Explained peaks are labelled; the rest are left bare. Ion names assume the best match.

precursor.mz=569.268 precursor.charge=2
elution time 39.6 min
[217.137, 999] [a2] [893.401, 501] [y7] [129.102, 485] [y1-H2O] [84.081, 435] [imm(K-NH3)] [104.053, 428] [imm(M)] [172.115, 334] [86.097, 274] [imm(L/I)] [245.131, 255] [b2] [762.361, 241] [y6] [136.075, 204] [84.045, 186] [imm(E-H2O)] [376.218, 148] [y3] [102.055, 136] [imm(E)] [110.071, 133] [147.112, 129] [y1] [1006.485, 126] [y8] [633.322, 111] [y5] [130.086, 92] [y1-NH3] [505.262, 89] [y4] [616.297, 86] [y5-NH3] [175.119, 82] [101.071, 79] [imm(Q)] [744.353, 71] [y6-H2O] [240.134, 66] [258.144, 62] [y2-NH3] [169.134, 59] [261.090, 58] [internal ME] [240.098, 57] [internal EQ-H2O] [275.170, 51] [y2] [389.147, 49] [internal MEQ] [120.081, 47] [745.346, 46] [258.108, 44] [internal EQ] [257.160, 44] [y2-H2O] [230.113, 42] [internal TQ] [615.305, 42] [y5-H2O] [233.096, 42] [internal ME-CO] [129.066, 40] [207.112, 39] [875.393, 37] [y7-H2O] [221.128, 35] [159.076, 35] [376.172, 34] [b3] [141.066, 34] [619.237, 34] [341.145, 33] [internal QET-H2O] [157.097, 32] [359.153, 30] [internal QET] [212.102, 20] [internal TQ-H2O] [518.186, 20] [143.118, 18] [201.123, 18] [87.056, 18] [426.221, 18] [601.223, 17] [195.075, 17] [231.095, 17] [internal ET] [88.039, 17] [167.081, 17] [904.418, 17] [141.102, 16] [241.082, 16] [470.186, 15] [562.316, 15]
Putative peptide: MLMEQETQK
Probability: 0.99
Calculated monoisotopic mass: 1136.5206 Da
Explained intensity: 79%
Bonds covered: 8 of 8
Taxon: Mytilus edulis

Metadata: The sample was sourced from Mytilus edulis. Sample details: material: digestive gland mitochondria; extract: phosphoprotein enrichment; treatment: hypoxia-reoxygenation (10 min anoxia, 15 min reoxygenation). Digestion enzyme: trypsin. These spectra were measured on Q Exactive.